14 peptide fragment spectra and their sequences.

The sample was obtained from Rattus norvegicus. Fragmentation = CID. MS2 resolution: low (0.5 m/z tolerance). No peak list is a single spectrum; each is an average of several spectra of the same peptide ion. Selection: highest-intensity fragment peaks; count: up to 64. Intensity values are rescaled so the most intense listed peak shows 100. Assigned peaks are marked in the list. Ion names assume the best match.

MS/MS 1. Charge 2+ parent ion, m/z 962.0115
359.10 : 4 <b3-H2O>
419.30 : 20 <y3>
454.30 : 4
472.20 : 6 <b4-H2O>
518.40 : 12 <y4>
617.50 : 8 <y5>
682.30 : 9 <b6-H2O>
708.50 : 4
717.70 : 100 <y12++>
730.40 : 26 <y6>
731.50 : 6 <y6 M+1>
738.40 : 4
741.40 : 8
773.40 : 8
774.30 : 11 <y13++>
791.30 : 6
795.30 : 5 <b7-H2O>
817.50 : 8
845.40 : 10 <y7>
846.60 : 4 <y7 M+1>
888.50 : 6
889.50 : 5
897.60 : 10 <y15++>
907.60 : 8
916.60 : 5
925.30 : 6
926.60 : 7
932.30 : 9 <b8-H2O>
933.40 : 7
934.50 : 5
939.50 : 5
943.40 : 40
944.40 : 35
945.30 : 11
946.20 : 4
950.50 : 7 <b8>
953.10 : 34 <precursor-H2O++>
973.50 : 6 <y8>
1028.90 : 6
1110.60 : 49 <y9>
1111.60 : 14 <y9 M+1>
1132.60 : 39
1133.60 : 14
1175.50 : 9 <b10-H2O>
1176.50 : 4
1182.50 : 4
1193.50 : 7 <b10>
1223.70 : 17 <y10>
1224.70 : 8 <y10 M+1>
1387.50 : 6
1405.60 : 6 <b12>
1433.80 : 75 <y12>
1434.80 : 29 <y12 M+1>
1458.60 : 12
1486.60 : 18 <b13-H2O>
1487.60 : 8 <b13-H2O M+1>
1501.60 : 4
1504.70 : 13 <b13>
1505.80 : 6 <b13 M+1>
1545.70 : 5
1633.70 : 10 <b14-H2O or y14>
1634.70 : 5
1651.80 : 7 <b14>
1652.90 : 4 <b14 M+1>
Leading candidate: EC(cam)SIPLLHQDLVVFPR, probability 99%
Formula: C87H139N23O24S

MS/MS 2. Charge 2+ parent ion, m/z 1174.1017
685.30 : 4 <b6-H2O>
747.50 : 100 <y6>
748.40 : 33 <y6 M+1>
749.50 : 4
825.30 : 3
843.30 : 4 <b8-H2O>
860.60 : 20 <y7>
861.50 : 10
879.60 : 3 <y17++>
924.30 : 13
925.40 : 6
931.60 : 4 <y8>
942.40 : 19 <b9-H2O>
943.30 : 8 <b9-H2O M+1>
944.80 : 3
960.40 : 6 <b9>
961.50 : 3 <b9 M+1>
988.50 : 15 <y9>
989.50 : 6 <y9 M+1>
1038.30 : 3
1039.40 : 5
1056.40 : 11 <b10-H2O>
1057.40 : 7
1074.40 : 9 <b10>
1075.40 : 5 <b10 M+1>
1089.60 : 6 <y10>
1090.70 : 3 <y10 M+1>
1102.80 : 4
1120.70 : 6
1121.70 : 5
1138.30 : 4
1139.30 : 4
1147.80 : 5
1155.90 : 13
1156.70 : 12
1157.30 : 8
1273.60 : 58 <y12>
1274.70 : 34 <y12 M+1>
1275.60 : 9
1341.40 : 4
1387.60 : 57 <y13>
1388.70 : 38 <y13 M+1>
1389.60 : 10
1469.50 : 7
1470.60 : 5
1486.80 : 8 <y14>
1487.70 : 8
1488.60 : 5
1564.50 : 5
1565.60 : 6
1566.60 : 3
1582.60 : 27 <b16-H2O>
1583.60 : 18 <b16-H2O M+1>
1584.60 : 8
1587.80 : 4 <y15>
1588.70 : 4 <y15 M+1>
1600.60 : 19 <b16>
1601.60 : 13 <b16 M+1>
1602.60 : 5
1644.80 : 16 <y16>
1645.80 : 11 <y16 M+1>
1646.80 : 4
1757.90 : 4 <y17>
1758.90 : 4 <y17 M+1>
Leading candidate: EESLMLGTVNPSTGALPFQSLR, probability 99%
Formula: C102H167N27O34S
Protein's organism: Rattus norvegicus

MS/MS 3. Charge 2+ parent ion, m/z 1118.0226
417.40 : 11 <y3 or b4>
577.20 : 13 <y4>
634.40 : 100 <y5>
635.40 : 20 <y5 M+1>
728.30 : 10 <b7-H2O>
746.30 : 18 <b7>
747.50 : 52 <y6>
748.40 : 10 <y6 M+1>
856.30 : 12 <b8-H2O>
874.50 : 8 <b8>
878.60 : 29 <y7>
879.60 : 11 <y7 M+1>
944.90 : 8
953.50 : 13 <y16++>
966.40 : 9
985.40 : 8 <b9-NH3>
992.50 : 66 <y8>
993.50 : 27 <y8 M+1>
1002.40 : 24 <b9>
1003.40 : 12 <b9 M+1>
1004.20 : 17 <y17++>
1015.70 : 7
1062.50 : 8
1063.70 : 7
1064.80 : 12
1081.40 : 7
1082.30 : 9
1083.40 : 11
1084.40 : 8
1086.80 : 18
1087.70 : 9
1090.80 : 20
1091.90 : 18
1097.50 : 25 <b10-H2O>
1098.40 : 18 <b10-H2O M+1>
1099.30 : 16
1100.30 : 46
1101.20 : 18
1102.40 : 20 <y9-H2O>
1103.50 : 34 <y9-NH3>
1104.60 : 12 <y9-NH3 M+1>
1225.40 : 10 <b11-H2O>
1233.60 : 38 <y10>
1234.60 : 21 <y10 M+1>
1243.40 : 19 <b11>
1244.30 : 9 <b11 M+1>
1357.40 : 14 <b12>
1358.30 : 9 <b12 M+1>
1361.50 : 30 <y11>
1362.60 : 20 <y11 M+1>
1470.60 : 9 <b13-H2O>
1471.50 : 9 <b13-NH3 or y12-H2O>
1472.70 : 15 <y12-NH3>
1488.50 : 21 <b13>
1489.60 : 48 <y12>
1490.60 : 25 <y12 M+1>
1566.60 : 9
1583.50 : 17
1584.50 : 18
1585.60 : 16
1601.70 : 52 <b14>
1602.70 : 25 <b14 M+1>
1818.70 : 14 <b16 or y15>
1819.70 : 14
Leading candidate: DLTSDDVQQLQNMLGC(cam)ELR, probability 99%
Formula: C90H151N27O35S2
Protein's organism: Rattus norvegicus

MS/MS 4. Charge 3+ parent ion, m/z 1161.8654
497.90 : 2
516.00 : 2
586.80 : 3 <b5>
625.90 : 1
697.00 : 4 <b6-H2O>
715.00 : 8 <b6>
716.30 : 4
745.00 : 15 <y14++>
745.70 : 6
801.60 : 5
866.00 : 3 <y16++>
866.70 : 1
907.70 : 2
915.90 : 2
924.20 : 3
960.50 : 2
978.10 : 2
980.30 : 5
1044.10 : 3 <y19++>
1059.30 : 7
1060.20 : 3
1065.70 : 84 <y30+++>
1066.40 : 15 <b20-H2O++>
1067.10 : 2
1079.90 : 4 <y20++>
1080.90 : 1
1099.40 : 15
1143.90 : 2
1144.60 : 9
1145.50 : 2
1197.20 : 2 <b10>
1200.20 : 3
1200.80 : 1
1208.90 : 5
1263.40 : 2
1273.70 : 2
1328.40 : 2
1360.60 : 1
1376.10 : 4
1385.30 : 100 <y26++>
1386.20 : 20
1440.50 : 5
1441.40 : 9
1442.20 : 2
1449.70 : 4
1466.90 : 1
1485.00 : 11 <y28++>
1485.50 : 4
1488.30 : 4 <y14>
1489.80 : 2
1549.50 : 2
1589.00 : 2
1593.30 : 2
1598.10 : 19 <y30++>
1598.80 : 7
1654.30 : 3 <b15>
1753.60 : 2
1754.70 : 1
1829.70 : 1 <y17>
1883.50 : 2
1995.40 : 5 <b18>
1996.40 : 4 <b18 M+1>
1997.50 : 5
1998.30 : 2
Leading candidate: C(cam)EPEAQPQEQGAAEEVELPGTEERPVSSSQSK, probability 90%
Formula: C142H227N41O59S

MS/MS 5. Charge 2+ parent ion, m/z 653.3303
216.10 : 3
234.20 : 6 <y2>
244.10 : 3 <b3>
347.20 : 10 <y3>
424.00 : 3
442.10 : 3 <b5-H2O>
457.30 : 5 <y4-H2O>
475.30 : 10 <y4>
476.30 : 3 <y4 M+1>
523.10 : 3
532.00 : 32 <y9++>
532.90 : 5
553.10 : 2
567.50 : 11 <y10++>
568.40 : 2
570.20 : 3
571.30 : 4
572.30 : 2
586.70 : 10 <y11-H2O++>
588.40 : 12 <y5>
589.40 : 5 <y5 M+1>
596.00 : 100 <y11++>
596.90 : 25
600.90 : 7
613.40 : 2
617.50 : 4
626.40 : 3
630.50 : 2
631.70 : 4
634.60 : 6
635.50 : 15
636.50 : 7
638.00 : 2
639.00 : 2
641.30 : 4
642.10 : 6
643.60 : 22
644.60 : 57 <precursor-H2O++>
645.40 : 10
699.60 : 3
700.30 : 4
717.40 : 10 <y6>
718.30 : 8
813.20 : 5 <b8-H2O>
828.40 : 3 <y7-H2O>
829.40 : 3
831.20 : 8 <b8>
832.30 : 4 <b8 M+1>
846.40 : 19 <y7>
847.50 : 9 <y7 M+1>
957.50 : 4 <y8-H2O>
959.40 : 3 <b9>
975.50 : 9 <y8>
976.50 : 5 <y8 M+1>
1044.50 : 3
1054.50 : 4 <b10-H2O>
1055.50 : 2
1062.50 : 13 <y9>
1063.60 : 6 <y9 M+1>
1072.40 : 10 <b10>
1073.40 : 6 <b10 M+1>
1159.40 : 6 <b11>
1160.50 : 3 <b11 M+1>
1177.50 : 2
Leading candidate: DGASEEEIKLSK, probability 99%
Formula: C54H92N14O23

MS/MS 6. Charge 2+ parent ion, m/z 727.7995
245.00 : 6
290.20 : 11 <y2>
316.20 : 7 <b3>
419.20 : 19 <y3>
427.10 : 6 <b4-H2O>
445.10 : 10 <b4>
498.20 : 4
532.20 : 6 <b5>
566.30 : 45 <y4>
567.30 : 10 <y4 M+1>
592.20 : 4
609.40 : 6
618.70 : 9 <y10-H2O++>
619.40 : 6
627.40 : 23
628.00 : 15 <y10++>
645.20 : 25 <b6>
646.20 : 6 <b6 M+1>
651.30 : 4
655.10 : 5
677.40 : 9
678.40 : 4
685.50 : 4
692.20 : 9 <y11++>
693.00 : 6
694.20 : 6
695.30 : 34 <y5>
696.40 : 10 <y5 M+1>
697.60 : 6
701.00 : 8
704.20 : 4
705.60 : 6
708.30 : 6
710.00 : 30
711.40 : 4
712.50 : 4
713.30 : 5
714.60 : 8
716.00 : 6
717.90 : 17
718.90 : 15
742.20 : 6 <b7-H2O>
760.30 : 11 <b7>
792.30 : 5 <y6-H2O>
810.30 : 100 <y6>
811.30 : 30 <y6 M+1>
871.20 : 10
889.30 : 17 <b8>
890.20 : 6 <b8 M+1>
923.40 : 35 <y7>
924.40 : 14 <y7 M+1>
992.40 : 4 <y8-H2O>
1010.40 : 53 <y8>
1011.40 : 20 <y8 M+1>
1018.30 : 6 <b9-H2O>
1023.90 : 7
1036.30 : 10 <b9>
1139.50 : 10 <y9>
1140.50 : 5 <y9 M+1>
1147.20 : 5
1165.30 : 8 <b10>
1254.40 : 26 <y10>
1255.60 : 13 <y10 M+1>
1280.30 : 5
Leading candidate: AEDESLDEFEDR, probability 99%
Formula: C59H87N15O28

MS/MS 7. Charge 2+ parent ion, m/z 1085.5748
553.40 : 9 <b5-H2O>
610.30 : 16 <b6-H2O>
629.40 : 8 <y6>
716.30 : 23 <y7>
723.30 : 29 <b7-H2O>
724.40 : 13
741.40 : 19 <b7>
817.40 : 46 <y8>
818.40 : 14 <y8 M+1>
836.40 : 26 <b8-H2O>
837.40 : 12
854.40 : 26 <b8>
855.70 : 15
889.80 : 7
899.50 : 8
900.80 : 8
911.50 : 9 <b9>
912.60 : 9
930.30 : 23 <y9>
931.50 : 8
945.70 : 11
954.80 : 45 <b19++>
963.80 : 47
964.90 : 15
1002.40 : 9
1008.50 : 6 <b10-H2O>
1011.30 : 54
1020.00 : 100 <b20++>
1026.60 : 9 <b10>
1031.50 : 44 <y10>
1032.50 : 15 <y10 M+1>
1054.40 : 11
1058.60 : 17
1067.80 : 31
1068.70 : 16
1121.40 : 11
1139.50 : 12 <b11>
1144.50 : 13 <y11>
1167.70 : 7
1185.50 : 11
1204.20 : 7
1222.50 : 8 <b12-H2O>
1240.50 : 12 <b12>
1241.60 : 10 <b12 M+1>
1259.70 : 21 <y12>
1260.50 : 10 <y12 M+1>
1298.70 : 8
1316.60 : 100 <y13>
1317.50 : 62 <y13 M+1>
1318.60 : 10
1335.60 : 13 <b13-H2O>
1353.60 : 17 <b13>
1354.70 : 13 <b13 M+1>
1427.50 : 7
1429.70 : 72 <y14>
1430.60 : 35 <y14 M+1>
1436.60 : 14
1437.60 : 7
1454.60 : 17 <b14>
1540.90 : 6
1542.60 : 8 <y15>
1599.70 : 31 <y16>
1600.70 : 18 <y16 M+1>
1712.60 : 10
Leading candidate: EISQLGIIGDITLTSASHAMI, probability 99%
Formula: C94H160N24O32S
Protein's organism: Rattus norvegicus

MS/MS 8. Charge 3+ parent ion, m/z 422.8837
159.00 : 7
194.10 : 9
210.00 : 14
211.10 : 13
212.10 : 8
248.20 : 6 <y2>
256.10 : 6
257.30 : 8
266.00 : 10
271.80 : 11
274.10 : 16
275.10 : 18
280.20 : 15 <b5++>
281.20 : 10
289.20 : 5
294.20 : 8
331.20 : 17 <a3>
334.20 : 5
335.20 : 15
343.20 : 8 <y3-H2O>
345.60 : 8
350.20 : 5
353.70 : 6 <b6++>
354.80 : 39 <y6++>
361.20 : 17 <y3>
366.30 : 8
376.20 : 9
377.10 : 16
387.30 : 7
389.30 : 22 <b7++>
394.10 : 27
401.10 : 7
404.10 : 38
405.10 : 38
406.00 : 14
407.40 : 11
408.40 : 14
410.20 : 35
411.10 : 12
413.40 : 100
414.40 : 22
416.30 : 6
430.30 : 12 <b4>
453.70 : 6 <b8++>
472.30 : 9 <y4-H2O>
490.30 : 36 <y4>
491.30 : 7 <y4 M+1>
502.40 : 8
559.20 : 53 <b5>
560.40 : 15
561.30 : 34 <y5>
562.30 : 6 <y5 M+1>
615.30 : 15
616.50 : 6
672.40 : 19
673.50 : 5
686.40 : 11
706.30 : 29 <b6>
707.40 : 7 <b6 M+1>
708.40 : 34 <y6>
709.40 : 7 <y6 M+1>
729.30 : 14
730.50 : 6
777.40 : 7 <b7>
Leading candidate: FPNAEFAEITK, probability 99%
Formula: C59H87N13O18
Protein's organism: Rattus norvegicus

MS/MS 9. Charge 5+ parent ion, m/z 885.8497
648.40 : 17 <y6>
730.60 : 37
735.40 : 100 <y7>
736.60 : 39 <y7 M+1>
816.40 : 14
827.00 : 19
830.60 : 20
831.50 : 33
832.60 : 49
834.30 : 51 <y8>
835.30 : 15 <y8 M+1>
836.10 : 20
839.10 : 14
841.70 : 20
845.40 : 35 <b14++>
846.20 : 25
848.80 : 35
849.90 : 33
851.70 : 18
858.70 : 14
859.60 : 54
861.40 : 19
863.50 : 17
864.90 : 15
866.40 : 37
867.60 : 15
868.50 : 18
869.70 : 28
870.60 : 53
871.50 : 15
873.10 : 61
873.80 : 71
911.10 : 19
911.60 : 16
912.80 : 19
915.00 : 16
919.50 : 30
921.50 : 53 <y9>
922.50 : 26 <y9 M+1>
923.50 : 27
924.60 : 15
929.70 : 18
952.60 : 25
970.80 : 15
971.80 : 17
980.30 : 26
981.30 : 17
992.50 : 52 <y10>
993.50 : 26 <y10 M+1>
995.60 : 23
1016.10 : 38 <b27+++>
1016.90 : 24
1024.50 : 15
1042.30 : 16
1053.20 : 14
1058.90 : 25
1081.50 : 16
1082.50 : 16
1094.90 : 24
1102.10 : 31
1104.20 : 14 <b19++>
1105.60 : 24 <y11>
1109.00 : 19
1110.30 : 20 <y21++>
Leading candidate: FLSHC(cam)LLVTLAC(cam)HHPGDFTPAM(ox)HASLDKFLASVSTVLTSK, probability 90%
Formula: C198H310N52O57S3
Protein's organism: Rattus norvegicus

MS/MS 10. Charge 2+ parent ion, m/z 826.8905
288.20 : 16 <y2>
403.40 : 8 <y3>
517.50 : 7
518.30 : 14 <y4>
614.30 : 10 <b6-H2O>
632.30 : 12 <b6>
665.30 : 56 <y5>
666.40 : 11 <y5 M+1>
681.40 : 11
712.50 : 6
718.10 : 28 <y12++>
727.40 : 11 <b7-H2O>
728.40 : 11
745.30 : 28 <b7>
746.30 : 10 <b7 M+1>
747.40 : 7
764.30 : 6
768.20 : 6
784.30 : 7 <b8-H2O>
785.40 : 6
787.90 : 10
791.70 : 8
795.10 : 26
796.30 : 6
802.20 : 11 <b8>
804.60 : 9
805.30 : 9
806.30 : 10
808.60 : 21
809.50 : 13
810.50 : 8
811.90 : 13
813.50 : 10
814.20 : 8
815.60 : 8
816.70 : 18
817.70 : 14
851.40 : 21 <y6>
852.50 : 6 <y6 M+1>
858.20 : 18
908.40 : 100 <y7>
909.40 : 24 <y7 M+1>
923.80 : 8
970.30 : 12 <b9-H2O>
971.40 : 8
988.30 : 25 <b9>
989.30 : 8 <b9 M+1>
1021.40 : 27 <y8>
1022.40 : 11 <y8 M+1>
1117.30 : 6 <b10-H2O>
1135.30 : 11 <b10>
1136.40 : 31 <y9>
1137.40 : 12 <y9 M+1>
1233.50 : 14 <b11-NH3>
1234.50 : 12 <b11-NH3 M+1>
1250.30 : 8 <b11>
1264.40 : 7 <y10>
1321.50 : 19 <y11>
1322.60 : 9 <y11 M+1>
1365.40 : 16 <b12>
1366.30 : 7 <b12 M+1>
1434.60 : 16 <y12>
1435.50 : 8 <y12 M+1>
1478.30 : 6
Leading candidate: AM(ox)LGQDIGWFDDLR, probability 99%
Formula: C73H109N19O23S
Protein's organism: Rattus norvegicus

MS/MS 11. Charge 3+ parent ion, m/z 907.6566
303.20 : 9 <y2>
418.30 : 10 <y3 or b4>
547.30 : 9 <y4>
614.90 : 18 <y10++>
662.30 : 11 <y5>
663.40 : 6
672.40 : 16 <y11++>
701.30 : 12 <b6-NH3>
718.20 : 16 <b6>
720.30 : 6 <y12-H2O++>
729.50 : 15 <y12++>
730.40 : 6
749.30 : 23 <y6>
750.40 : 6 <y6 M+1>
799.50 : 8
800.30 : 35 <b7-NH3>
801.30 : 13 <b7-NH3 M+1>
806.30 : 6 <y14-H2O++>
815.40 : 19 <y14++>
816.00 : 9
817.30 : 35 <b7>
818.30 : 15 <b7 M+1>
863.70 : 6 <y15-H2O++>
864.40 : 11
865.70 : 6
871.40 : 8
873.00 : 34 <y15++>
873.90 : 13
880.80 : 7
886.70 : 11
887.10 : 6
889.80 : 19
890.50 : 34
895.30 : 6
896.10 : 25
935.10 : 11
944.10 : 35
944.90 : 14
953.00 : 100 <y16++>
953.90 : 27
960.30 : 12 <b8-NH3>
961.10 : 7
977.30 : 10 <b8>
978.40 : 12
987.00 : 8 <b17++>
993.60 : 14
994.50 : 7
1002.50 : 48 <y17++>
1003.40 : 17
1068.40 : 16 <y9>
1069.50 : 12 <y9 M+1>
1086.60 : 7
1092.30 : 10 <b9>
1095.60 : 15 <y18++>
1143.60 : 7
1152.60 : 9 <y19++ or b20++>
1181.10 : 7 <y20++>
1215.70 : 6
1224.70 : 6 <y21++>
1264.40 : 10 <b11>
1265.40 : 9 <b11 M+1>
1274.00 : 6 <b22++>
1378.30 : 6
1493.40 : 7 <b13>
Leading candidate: C(cam)ISGNWVC(cam)DGDNDC(cam)GDM(ox)SDEDQR, probability 99%
Formula: C102H153N33O47S4
Protein's organism: Rattus norvegicus

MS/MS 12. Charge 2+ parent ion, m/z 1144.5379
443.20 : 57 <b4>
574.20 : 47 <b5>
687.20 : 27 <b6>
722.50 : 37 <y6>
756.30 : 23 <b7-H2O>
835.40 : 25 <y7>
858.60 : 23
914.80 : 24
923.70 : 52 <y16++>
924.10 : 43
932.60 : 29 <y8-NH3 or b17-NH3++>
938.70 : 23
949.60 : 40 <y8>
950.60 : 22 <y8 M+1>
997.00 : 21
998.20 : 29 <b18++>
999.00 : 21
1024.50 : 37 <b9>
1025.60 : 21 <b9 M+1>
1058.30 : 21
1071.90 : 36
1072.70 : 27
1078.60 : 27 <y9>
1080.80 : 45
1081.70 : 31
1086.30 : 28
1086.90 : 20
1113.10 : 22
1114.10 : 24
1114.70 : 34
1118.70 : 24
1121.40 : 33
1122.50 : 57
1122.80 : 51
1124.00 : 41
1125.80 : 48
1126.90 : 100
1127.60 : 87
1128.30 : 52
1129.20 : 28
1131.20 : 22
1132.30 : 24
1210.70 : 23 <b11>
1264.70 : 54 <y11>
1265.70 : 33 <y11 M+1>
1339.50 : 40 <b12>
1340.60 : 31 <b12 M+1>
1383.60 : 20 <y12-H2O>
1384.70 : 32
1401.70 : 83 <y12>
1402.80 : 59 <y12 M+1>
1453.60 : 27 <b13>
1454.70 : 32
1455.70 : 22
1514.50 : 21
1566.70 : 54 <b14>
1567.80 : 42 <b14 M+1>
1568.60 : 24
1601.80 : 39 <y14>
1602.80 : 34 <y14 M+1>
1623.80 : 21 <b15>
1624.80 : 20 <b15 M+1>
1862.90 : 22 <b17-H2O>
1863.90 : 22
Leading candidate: C(pyrocam)GIEMLSLHDAENLGKENFK, probability 99%
Protein's organism: Rattus norvegicus

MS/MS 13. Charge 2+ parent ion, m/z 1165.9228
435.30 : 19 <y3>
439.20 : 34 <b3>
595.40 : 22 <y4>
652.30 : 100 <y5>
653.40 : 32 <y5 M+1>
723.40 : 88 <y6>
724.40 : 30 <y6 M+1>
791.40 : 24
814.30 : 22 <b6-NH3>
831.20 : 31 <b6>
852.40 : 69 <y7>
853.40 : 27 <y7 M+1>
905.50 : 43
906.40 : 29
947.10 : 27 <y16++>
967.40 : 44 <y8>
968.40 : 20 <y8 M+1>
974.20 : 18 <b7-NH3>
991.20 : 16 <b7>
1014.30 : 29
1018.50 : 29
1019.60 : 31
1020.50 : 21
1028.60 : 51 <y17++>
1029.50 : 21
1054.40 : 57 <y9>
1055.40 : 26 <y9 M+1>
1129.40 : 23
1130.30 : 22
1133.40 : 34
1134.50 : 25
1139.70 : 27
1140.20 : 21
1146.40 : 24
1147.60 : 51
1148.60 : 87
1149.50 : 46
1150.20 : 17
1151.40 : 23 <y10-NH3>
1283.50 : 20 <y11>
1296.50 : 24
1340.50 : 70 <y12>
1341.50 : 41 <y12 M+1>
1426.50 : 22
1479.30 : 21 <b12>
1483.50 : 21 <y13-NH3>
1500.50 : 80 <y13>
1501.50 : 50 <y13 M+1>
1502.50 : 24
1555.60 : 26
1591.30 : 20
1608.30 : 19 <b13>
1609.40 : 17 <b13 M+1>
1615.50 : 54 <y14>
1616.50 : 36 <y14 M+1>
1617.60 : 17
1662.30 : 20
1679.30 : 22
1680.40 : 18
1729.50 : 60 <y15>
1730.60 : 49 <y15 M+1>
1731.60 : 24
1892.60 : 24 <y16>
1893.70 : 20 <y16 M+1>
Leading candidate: C(cam)DYYNDC(cam)GDNSDEAGC(cam)LFR, probability 99%
Formula: C93H131N27O38S3
Protein's organism: Rattus norvegicus

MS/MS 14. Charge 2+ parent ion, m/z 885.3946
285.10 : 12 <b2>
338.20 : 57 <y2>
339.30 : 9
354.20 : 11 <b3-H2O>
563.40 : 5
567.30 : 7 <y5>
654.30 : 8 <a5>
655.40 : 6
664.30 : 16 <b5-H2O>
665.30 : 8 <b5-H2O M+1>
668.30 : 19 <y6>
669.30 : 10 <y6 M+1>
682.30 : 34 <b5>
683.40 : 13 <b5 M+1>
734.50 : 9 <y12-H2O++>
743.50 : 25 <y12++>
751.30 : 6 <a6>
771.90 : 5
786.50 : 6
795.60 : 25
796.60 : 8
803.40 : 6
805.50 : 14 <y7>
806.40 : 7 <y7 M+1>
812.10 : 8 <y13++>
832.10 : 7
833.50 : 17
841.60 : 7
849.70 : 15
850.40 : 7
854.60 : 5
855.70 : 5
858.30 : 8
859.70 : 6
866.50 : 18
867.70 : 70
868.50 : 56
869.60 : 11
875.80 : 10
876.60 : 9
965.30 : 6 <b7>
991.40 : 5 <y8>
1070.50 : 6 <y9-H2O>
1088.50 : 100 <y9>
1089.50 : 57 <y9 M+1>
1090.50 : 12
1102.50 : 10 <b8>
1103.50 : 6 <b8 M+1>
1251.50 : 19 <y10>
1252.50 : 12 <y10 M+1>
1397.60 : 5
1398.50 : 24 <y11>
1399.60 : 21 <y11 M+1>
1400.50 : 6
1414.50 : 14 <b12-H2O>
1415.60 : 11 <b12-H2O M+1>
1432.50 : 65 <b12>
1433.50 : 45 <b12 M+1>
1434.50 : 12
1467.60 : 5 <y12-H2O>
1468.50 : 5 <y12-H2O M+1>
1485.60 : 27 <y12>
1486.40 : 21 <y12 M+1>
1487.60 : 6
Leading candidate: FHSFYPWHTGGDYR, probability 99%
Formula: C85H104N22O21
Protein's organism: Rattus norvegicus